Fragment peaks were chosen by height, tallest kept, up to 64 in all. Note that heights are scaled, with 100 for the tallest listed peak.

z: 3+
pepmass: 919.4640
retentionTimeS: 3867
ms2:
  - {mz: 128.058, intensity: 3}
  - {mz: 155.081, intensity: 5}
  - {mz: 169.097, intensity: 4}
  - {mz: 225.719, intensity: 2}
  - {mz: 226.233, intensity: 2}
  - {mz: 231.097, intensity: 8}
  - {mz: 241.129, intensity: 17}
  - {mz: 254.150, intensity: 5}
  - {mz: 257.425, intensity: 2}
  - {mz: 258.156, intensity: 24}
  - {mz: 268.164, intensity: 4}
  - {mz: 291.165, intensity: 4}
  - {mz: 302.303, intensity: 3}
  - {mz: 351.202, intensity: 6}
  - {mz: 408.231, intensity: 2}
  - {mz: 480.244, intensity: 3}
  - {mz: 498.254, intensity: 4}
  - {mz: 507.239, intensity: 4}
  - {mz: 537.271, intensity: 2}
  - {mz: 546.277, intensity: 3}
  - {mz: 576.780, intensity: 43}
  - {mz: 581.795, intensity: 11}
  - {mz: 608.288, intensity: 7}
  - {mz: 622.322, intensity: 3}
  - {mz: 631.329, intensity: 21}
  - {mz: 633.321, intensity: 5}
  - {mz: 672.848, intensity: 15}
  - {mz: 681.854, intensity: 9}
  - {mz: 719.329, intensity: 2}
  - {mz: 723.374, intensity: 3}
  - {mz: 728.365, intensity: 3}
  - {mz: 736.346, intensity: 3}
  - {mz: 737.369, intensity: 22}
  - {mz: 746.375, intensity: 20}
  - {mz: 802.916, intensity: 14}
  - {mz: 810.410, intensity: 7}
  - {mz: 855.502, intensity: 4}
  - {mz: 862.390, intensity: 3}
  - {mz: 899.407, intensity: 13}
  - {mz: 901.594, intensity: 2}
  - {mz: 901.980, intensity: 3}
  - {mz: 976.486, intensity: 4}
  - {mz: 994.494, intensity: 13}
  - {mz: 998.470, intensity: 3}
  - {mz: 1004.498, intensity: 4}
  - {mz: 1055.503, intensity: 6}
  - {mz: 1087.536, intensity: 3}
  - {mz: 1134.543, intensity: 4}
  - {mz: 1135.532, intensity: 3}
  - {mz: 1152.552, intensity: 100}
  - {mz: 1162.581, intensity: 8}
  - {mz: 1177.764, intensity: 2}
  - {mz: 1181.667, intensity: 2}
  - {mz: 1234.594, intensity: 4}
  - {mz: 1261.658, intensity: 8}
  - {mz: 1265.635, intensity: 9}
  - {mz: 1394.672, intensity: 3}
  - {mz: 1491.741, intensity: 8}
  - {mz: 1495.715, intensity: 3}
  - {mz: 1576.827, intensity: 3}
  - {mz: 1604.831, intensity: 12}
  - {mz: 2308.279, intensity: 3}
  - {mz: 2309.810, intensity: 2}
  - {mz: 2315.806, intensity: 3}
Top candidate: TRPPPSSSPSPAVTEIPGVYQTSESGK (confident)
Theoretical neutral mass: 2755.3665 Da
Error: +1.3 ppm
Explained intensity: 88%
Bond coverage: 17 of 26
Source protein: Thioredoxin-like fold (A0A0F7SG03)
Protein positions: 128-154
Organism: Phaffia rhodozyma
Matched peaks:
mz,ion
155.08,internal-PG
169.10,internal-PA
231.10,internal-TE
241.13,b2-NH3
254.15,internal-PGV
258.16,b2
268.16,internal-PAV
291.17,y3
498.25,internal-PAVTE
507.24,y5
537.27,b11-H2O++
546.28,b11++
576.78,y11++
581.80,b12++
608.29,y6
622.32,b13-H2O++
631.33,b13++
633.32,y12++
672.85,b14-H2O++
681.85,b14++
723.37,b7
736.35,y7
737.37,b15-H2O++
746.38,b15++
802.92,b16++
810.41,b8
899.41,y8
976.49,b10-H2O
994.49,b10
998.47,y9
1055.50,y10
1134.54,y11-H2O
1135.53,y11-NH3
1152.55,y11
1162.58,b12
1261.66,b13
1265.64,y12
1394.67,y13
1491.74,b15
1495.72,y14
1576.83,a16
1604.83,b16

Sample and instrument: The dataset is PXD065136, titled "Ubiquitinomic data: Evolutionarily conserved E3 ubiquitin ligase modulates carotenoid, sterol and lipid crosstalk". Source organism: Phaffia rhodozyma. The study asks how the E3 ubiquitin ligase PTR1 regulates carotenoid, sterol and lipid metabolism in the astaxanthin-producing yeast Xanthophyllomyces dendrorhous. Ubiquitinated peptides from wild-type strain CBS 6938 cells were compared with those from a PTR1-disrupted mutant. Experimental condition: strain: CBS 6938; material: cells; time: 12 h culture; extract: K-ε-GG ubiquitin remnant peptide enrichment. Cleaved with trypsin. Note that the data were acquired on Q Exactive HF-X with HCD fragmentation.